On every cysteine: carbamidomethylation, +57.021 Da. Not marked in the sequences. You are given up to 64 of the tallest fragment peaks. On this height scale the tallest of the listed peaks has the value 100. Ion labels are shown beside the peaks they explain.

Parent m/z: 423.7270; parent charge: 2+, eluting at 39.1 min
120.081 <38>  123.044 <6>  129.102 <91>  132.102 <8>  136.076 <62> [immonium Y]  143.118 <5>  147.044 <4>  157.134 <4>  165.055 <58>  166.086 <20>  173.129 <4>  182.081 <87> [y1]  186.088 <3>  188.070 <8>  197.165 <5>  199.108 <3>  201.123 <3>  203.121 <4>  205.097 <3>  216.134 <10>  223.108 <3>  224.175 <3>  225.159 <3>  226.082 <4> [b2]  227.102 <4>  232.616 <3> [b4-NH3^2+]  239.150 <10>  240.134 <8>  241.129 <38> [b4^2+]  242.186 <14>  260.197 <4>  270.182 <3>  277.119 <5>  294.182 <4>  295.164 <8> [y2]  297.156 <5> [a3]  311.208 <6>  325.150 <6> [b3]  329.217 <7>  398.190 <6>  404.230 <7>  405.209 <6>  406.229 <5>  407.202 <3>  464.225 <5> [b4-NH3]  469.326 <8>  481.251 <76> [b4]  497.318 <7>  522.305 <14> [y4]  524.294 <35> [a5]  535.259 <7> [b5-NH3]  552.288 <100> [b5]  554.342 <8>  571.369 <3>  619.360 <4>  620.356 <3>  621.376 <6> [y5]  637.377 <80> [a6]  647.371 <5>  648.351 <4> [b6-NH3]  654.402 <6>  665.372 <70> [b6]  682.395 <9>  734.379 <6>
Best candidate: [-17.0265]-QNVRALY, 99%
PTMs: cyclisation to pyroglutamate on the N-terminus
Calculated monoisotopic mass: 845.4396 Da
Precursor error: -0.1 ppm
Intensity explained: 58%
Cleavages seen: 5 of 6
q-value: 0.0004
Observed mass: 845.439 Da
Order taken from the database: Q1-N2

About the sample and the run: Species sampled: Homo sapiens. The study asks whether arginines in the RG-rich regions of the human RNA-binding protein PRRC2B are methylated. HA-tagged PRRC2B was immunoprecipitated from transfected HEK 293T cells, digested with chymotrypsin and analysed by LC-MS/MS to map methylated arginines. Experimental condition: strain: HEK 293T; extract: chymotrypsin digest. Digestion protease: chymotrypsin. The fragmentation method was HCD, and the measurements were made on Q Exactive.